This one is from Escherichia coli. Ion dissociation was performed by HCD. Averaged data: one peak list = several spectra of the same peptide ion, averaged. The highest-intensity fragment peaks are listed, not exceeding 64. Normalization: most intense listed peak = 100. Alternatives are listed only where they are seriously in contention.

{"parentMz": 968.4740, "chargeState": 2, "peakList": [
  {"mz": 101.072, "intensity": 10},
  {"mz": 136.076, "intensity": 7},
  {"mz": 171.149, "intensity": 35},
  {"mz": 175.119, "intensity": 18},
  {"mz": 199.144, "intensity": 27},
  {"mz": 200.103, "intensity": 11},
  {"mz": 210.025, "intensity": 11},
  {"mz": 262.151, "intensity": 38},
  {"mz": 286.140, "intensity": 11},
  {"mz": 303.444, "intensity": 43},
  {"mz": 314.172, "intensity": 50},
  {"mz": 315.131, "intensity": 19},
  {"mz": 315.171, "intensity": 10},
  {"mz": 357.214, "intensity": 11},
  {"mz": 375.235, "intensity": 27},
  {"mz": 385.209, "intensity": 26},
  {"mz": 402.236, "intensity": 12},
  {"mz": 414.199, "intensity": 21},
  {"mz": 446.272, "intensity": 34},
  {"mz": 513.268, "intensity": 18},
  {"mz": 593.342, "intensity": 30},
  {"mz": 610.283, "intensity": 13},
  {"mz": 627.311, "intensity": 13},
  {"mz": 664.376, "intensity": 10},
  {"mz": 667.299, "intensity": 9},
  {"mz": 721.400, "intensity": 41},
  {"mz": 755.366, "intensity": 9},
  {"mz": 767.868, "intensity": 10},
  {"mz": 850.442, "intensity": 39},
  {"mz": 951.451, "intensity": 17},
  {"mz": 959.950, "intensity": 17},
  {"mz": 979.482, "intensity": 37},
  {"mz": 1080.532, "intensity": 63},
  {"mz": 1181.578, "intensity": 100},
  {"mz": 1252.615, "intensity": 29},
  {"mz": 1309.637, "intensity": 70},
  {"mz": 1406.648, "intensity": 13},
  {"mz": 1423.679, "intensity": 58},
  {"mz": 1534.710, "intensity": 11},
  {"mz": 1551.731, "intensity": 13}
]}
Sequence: VVDAQNGATTEEGAFALSR (0.99)
Modifications: none | Theoretical neutral mass: 1934.9334 Da | Bond coverage: 17 of 18 | Order not shown by the fragments: none
Explained peaks: 101.07 = immonium Q, 171.15 = a2, 175.12 = y1, 199.14 = b2, 200.10 = AQ internal, 262.15 = y2, 286.14 = VDA internal, 314.17 = b3, 315.13 = DAQ internal, 315.17 = b3 iso1, 357.21 = a4, 375.24 = y3, 385.21 = b4, 414.20 = VDAQ internal, 446.27 = y4, 513.27 = b5, 593.34 = y5, 610.28 = b6-NH3, 627.31 = b6, 664.38 = y6, 667.30 = b7-NH3, 721.40 = y7, 755.37 = b8, 767.87 = y15-NH3^2, 850.44 = y8, 979.48 = y9, 1080.53 = y10, 1181.58 = y11, 1252.62 = y12, 1309.64 = y13, 1406.65 = y14-NH3, 1423.68 = y14, 1534.71 = y15-NH3, 1551.73 = y15